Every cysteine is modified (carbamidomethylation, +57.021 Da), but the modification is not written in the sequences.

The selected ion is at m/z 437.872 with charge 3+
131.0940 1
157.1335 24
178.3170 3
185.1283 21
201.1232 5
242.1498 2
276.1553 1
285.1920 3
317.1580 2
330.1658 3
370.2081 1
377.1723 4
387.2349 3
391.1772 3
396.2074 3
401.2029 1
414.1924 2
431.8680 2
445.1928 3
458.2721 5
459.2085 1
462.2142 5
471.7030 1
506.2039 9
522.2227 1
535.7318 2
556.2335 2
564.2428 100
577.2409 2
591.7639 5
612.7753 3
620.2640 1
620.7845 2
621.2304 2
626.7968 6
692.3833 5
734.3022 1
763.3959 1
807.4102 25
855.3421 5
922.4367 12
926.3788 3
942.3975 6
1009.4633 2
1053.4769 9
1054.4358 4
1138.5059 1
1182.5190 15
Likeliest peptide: AIGQAHPDDMEK - 99%
PTMs: none
Formula: C54H86N16O20S
Theoretical neutral mass: 1310.5925 Da
Intensity explained: 85%
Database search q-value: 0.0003
Ions assigned: 131.0940 z1, 157.1335 a2, 185.1283 b2, 242.1498 b3, 276.1553 y2, 370.2081 b4, 387.2349 c4, 391.1772 z3, 414.1924 y11 3+, 431.8680 p-H2O 3+, 458.2721 c5, 471.7030 y8 2+, 506.2039 z4, 522.2227 y4, 535.7318 y9 2+, 556.2335 z10 2+, 564.2428 y10 2+, 591.7639 c11 2+, 612.7753 z11 2+, 620.7845 y11 2+, 621.2304 z5, 692.3833 c7, 734.3022 y6, 807.4102 c8, 855.3421 z7, 922.4367 c9, 926.3788 z8, 942.3975 y8, 1053.4769 c10, 1054.4358 z9, 1182.5190 c11

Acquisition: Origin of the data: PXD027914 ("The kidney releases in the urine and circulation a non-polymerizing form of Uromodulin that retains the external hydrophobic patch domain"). Sample details: organism: Homo sapiens; method: Orbitrap Fusion Lumos, trypsin digest, EThcD. Digestion was done with trypsin. Peptide fragmentation: EThcD.